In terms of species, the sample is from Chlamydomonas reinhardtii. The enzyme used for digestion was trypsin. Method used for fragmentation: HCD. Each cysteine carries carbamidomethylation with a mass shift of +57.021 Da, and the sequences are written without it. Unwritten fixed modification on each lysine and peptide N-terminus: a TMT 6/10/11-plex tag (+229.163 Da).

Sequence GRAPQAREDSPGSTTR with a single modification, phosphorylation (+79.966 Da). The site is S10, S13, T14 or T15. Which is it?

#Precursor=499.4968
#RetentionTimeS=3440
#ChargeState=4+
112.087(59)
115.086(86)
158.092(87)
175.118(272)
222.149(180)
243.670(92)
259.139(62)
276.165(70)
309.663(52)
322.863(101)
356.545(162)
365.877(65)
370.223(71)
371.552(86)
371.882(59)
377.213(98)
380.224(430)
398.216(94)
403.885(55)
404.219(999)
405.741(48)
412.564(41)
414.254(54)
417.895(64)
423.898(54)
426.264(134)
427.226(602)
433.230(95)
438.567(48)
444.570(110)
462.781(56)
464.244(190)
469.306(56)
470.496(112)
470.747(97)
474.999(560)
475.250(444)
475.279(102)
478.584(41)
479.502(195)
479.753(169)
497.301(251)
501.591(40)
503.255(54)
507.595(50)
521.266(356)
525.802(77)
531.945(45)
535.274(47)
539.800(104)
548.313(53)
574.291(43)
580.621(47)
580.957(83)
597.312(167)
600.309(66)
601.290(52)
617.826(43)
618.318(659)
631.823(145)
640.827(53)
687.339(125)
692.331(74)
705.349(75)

The residue carrying it is S10: GRAPQAREDS[Phospho]PGSTTR. The site that agrees with y4 at 464.244, y5 at 521.266 and y6 at 618.318 is S10 and not S13. Localization to S10 is in line with y4 at 464.244, y5 at 521.266 and y6 at 618.318; localization to T14 is not. Evidence: y4 at 464.244, y5 at 521.266 and y6 at 618.318. Fits S10. Does not fit T15.

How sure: firm, 99%
Fragment assignments:
| m/z | ion |
|---|---|
| 404.219 | b9+++ |
| 618.318 | y6 |
| 474.999 | parent-H3PO4++++ |
| 475.250 | parent-H3PO4++++ M+1 |
| 521.266 | y5 |
| 175.118 | y1 |
| 497.301 | b3-NH3 |
| 464.244 | y4 |
| 222.149 | b2++ |
| 597.312 | b9-NH3++ |
| 426.264 | b2-NH3 |
| 687.339 | y7-H3PO4 |
| 539.800 | b8-NH3++ |
| 475.279 | b7-NH3++ |
| 322.863 | b7+++ |
| 377.213 | y3 |
| 158.092 | y1-NH3 |
| 692.331 | y13-H3PO4++ |
| 370.223 | b5++ |
| 276.165 | y2 |
| 600.309 | y6-H2O |
| 365.877 | b8+++ |
| 259.139 | y2-NH3 |
| 112.087 | imm(R-NH3) |
| 503.255 | y5-H2O |
| 548.313 | b8++ |
| 309.663 | y6++ |
| 601.290 | y6-NH3 |
| 405.741 | b6++ |